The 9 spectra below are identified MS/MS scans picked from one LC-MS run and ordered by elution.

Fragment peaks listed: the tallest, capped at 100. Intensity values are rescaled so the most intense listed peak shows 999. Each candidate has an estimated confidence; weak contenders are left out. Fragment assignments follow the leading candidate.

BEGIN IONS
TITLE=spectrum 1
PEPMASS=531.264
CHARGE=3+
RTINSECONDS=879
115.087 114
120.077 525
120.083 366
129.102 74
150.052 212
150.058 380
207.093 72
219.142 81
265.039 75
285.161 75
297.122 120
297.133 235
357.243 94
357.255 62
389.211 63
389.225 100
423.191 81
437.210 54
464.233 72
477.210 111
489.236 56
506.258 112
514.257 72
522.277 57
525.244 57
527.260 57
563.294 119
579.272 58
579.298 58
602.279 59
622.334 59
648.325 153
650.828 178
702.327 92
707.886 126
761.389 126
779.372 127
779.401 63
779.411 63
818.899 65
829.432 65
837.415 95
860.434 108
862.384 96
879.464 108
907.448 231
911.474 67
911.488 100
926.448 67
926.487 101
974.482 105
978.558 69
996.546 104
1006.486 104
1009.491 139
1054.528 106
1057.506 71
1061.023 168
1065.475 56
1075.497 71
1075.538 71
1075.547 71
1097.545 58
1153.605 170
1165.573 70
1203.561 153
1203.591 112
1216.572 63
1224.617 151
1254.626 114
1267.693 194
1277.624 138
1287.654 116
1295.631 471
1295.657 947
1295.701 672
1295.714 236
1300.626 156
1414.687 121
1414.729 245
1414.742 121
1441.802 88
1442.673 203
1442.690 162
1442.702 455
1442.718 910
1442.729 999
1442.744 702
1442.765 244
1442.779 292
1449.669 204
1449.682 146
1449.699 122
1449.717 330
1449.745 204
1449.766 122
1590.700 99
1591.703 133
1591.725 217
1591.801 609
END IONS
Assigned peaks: a2+ = 115.087, immonium F = 120.083, y1+ = 150.058, y2+ = 297.122, b4+ = 389.225, precursor-H2O+++ = 525.244, y10++ = 602.279, b12++ = 648.325, y7+ = 837.415, b8+ = 911.488, y8+ = 974.482, y9-H2O+ = 1057.506, y9+ = 1075.497, y10+ = 1203.561, b12-H2O+ = 1277.624, b12+ = 1295.657, a13+ = 1414.729, b13+ = 1442.718, y12+ = 1449.699
Call: AAFVQTHRPTGEFM
Reliability: almost certain, 99%
Molecular formula: C71H106N20O20S
Matched intensity: 25%
Protein match: HLA class II histocompatibility antigen, DP alpha 1 chain (HLA-DPA1, P20036)
Protein's organism: Homo sapiens
Neutral mass: 1590.770 Da

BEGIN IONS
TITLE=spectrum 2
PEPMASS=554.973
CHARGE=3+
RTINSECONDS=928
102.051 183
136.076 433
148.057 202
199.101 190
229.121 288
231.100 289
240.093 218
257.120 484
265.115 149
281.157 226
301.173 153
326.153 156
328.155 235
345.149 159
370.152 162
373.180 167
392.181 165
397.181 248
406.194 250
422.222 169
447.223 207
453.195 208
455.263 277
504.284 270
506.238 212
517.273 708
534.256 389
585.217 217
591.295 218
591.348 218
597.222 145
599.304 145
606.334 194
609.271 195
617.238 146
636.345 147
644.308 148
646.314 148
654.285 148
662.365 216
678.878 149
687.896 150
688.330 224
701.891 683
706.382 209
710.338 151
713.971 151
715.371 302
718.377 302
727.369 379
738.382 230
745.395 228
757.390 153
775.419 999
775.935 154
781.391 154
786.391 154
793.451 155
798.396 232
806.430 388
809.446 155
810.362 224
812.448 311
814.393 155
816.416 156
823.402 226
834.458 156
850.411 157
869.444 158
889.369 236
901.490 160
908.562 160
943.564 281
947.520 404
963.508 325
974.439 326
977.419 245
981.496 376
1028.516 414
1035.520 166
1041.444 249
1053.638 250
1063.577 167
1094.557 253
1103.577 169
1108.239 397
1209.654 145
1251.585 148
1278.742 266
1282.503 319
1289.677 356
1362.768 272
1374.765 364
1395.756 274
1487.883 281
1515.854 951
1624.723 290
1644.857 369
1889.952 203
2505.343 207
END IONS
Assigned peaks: immonium Y = 136.076, y1+ = 148.057, PET internal = 328.155, y4+ = 447.223, y14+++ = 517.273, y12++ = 662.365, b13++ = 701.891, y13-NH3++ = 718.377, y6+ = 738.382, y14++ = 775.419, b8-NH3+ = 809.446, y9-H2O+ = 963.508, y9+ = 981.496, b10+ = 1053.638, y10+ = 1094.557, b14+ = 1515.854
Call: LPETKIGSVKYEGIE
Reliability: almost certain, 99%
Molecular formula: C75H123N17O25
Matched intensity: 26%
Protein match: Soluble calcium-activated nucleotidase 1 (CANT1, Q8WVQ1)
Protein's organism: Homo sapiens
Neutral mass: 1661.897 Da

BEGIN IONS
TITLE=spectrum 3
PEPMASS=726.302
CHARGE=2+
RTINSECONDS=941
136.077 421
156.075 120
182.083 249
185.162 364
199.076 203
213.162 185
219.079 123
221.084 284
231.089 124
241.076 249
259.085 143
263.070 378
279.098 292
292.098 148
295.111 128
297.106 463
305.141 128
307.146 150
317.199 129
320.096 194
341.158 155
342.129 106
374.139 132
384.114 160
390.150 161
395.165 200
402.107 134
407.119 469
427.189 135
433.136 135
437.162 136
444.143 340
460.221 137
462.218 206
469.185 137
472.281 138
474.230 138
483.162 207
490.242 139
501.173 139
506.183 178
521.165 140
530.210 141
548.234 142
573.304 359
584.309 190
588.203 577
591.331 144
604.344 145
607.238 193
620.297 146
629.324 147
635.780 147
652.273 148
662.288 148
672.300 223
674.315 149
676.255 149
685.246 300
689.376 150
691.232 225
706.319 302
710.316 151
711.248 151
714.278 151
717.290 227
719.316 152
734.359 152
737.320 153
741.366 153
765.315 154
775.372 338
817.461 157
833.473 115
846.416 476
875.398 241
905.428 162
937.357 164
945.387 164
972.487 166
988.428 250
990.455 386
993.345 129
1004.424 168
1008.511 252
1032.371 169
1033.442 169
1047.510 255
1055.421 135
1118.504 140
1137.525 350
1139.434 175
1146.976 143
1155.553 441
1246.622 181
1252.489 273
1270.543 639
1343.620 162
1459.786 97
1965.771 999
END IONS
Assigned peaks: immonium Y = 136.077, y1+ = 182.083, a2+ = 185.162, b2+ = 213.162, y2-H2O+ = 279.098, SGM[Oxidation] internal = 292.098, y2+ = 297.106, GM[Oxidation]D internal = 320.096, y3+ = 444.143, y4-H2O+ = 483.162, y4+ = 501.173, b6-H2O+ = 573.304, y5+ = 588.203, b6+ = 591.331, precursor-H2O++ = 717.290, b8-H2O+ = 775.372, b9-H2O+ = 846.416, b11-H2O+ = 990.455, b12-H2O+ = 1137.525, b13-H2O+ = 1252.489, b13+ = 1270.543
Call: LVGYGTDSASGM[Oxidation]DY
Reliability: almost certain, 99%
Molecular formula: C61H90N14O25S
Matched intensity: 32%
Protein match: Dipeptidyl peptidase 1 (CTSC, P53634)
Protein's organism: Homo sapiens
Neutral mass: 1450.589 Da

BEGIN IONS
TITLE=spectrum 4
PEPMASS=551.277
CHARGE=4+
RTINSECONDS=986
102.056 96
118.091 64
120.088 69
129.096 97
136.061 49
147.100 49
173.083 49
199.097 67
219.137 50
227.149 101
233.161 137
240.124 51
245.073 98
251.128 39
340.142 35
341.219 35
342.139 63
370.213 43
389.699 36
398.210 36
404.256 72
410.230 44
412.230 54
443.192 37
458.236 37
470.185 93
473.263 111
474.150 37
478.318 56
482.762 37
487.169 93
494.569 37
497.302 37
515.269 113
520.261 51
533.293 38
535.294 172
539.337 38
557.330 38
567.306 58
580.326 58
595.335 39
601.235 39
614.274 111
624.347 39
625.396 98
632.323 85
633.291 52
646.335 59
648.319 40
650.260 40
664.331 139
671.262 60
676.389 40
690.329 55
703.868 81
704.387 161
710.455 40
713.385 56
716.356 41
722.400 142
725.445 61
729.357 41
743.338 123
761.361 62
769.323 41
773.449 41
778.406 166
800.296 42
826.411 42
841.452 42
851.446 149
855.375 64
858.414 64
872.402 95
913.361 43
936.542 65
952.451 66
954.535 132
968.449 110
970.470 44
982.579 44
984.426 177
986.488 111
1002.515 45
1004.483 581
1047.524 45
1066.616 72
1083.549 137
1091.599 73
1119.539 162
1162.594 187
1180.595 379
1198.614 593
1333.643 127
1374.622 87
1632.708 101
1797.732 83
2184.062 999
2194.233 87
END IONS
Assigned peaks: a1+ = 102.056, b2+ = 245.073, b3-H2O+ = 340.142, y6++ = 389.699, y3+ = 404.256, PENE internal = 470.185, LKVH internal = 478.318, b8-H2O++ = 482.762, b9-H2O++ = 533.293, y4+ = 535.294, b5-H2O+ = 567.306, PENEM internal = 601.235, y5-H2O+ = 646.335, b11++ = 648.319, y5+ = 664.331, b12-H2O++ = 703.868, b6-H2O+ = 704.387, b6+ = 722.400, y6-NH3+ = 761.361, y6+ = 778.406, b7-H2O+ = 851.446, y16-H2O++ = 970.470, b8+ = 982.579, y8-H2O+ = 986.488, y8+ = 1004.483, b9+ = 1083.549, y9+ = 1119.539, b10-H2O+ = 1180.595, b10+ = 1198.614, y11+ = 1333.643
Call: EDLKVHFLTDPENEMKEK
Reliability: almost certain, 99%
Molecular formula: C96H152N24O33S
Matched intensity: 42%
Protein match: Tumor necrosis factor alpha-induced protein 3 (TNFAIP3, P21580)
Protein's organism: Homo sapiens
Neutral mass: 2201.079 Da

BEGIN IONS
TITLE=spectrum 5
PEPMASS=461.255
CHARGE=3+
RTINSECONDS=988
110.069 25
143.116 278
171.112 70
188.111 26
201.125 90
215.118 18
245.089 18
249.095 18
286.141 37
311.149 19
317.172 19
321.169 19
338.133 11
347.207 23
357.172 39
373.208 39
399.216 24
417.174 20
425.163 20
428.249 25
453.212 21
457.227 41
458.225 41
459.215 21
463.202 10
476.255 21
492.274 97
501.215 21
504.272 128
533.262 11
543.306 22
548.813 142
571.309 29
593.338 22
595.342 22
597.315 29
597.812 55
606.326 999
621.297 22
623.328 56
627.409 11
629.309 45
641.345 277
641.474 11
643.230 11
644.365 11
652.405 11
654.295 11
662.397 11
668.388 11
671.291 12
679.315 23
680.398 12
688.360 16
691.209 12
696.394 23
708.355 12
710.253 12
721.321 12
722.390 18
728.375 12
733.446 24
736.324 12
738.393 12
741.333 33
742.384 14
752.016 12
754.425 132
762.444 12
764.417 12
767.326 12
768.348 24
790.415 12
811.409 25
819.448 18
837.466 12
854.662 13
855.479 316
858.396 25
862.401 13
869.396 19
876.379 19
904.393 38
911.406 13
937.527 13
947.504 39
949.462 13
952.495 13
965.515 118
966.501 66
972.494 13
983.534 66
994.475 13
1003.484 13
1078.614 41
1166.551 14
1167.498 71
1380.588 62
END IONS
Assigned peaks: immonium H = 110.069, a2+ = 143.116, b2+ = 171.112, b3+ = 286.141, y5++ = 321.169, b4+ = 399.216, y7++ = 428.249, DLQT internal = 458.225, y8++ = 492.274, y4+ = 504.272, y9++ = 548.813, y10-H2O++ = 597.315, y10-NH3++ = 597.812, y10++ = 606.326, y5-H2O+ = 623.328, y5+ = 641.345, y6+ = 754.425, y7-H2O+ = 837.466, y7+ = 855.479, a9+ = 937.527, b9-H2O+ = 947.504, b9+ = 965.515, y8-NH3+ = 966.501, y8+ = 983.534, y9-H2O+ = 1078.614
Call: GIDLQTIHSREL
Reliability: almost certain, 99%
Molecular formula: C59H100N18O20
Matched intensity: 67%
Protein match: Mucolipin-2 (MCOLN2, Q8IZK6)
Protein's organism: Homo sapiens
Neutral mass: 1380.743 Da

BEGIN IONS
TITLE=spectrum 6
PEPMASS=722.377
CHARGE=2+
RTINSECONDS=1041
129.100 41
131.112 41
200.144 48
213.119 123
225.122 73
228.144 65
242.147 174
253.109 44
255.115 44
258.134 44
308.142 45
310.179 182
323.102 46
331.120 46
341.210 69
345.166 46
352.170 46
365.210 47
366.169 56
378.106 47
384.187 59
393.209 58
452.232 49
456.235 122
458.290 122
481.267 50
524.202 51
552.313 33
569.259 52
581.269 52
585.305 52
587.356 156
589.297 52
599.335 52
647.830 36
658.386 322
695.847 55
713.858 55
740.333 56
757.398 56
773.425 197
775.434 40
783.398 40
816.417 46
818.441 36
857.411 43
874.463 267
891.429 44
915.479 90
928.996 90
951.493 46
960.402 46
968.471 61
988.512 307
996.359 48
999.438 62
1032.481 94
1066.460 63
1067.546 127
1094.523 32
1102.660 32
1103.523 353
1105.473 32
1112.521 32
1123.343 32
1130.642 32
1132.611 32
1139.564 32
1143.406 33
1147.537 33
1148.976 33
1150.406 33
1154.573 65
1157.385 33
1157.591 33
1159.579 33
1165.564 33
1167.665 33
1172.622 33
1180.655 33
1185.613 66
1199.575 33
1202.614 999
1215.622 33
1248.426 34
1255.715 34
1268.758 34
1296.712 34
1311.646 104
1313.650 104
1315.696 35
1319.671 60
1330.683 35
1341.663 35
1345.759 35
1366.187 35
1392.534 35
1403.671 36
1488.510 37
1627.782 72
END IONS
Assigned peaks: b2-NH3+ = 225.122, b2+ = 242.147, b3+ = 341.210, b4+ = 456.235, y5+ = 587.356, b12-H2O++ = 647.830, y6+ = 658.386, precursor-NH3++ = 713.858, y7+ = 773.425, b8+ = 857.411, y8+ = 874.463, b9-H2O+ = 968.471, y9+ = 988.512, y10+ = 1103.523, y11-NH3+ = 1185.613, b11+ = 1199.575, y11+ = 1202.614, y12-NH3+ = 1313.650, y12+ = 1330.683
Call: IQVDNTDAEGRLI
Reliability: almost certain, 99%
Molecular formula: C60H102N18O23
Matched intensity: 46%
Protein match: Cytosol aminopeptidase (LAP3, P28838)
Protein's organism: Homo sapiens
Neutral mass: 1442.739 Da

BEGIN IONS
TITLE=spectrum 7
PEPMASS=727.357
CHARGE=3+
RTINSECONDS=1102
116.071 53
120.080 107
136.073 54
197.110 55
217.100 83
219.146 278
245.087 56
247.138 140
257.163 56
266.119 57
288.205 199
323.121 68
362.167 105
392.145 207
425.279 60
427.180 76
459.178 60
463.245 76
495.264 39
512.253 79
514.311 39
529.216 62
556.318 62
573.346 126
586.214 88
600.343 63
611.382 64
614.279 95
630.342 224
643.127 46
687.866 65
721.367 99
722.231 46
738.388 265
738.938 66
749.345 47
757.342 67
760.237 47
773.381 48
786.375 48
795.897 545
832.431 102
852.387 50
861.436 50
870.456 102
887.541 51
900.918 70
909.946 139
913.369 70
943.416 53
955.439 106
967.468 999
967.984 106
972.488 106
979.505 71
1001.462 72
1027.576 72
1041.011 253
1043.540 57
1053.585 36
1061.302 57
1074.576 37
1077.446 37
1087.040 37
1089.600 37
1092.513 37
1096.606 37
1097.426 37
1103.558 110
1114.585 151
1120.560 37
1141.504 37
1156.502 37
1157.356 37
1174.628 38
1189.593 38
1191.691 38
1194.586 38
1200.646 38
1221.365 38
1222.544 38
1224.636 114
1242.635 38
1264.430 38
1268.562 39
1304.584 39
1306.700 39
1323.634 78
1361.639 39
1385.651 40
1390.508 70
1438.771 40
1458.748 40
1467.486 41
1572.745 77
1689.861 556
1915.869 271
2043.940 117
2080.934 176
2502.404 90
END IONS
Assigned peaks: immonium F = 120.080, a2+ = 219.146, b2+ = 247.138, y2+ = 288.205, b3+ = 362.167, FDE internal = 392.145, DEVD internal = 459.178, y4-NH3+ = 556.318, y4+ = 573.346, y11++ = 630.342, y12++ = 687.866, precursor-H2O+++ = 721.367, y13++ = 738.388, y14++ = 795.897, y7-H2O+ = 870.456, y16-H2O++ = 900.918, y16++ = 909.946, y17++ = 967.468, y17++ M+1 = 967.984, y9-NH3+ = 1027.576, y18++ = 1041.011, y10-NH3+ = 1114.585, y11-NH3+ = 1242.635, y13-NH3+ = 1458.748, y14-H2O+ = 1572.745, y15+ = 1689.861, y17-H2O+ = 1915.869, y18+ = 2080.934
Call: VFDEVDTDQSGVLSDREIR
Reliability: almost certain, 99%
Molecular formula: C91H146N26O36
Matched intensity: 58%
Protein match: N-acetylglucosamine-1-phosphotransferase subunits alpha/beta (GNPTAB, Q3T906)
Protein's organism: Homo sapiens
Neutral mass: 2179.049 Da

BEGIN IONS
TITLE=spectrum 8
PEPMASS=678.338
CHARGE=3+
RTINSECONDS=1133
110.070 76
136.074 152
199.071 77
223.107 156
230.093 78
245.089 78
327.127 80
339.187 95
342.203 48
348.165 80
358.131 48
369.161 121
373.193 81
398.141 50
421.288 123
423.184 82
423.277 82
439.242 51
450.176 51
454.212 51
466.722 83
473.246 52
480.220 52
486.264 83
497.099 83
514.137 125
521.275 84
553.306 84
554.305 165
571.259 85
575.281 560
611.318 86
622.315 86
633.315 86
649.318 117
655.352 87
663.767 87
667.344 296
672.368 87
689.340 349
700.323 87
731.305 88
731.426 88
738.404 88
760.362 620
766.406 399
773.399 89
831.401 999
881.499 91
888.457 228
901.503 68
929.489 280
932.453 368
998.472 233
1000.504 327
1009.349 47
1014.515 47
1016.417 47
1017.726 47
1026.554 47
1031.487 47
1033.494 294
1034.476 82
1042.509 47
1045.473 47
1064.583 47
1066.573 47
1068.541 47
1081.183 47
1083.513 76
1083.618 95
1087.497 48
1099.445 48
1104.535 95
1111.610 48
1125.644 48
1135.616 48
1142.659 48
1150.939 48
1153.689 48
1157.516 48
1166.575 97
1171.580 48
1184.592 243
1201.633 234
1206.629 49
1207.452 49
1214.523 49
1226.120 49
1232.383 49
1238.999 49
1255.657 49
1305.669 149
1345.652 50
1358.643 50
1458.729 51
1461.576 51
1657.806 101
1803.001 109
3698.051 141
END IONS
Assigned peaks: immonium Y = 136.074, PDN internal = 327.127, b4-NH3+ = 423.184, ANPR internal = 439.242, y9++ = 466.722, b5+ = 553.306, y5+ = 575.281, b6-H2O+ = 649.318, b6+ = 667.344, y6+ = 689.340, y7+ = 760.362, b7+ = 766.406, y8+ = 831.401, b8+ = 929.489, y9+ = 932.453, b9+ = 1000.504, y10+ = 1033.494, y11-NH3+ = 1087.497, y11+ = 1104.535, b11-H2O+ = 1184.592, b12-H2O+ = 1255.657, b14+ = 1458.729
Call: LPDNINVYATTAANPRESS
Reliability: almost certain, 99%
Molecular formula: C86H137N25O32
Matched intensity: 48%
Protein match: Legumain (LGMN, Q99538)
Protein's organism: Homo sapiens
Neutral mass: 2031.992 Da

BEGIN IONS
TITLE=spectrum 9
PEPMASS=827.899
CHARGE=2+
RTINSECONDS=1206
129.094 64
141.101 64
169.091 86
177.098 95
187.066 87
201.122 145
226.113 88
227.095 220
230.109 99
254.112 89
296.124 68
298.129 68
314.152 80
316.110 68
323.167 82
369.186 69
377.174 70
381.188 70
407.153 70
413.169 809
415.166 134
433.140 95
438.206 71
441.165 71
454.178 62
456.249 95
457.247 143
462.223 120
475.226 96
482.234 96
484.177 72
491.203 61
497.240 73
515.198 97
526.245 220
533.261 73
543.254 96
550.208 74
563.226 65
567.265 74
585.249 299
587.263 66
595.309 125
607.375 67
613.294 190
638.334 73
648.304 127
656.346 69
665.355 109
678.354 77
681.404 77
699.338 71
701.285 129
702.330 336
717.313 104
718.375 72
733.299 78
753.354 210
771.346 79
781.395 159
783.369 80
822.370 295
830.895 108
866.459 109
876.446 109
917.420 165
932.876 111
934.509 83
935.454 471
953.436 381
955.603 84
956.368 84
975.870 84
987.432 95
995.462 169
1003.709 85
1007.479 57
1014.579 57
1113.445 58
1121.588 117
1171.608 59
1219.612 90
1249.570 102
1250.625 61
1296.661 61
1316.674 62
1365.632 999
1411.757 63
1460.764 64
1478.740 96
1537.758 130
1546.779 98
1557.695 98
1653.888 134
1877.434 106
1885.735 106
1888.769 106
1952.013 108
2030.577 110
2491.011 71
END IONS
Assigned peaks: b3-H2O+ = 254.112, PSSP internal = 369.186, PAED internal = 413.169, b5-H2O+ = 438.206, PEPAS internal = 482.234, b6-H2O+ = 567.265, b6+ = 585.249, y6-H2O+ = 587.263, PAEDIS internal = 613.294, y7+ = 702.330, b8+ = 753.354, b9-H2O+ = 822.370, b10-H2O+ = 935.454, b10+ = 953.436, b12+ = 1121.588, b13+ = 1250.625, y13+ = 1296.661, b14+ = 1365.632, b15-H2O+ = 1460.764, b15+ = 1478.740
Call: SPSSPEPASLPAEDISA
Reliability: almost certain, 99%
Molecular formula: C70H111N17O29
Matched intensity: 39%
Protein match: Sorting nexin-2 (SNX2, O60749)
Protein's organism: Homo sapiens
Neutral mass: 1653.783 Da

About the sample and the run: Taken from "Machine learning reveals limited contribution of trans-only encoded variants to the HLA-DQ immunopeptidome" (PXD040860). The sample originates from Homo sapiens. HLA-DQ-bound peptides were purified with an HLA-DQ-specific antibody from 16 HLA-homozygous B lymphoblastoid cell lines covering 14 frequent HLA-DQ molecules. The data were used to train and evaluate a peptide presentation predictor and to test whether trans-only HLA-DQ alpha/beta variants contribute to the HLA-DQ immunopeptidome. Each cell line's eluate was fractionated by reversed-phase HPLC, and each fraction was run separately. Sample conditions: run type: fraction series; strain: IHW09093; material: HLA-homozygous B lymphoblastoid cells; medium: RPMI with 15% fetal bovine serum and sodium pyruvate; extract: HLA-DQ-bound peptides (SPVL3 antibody affinity eluate); fraction: RP-HPLC fraction 20. Keep in mind that nobody digested this sample with a protease before measuring it. Instrument: TripleTOF 5600.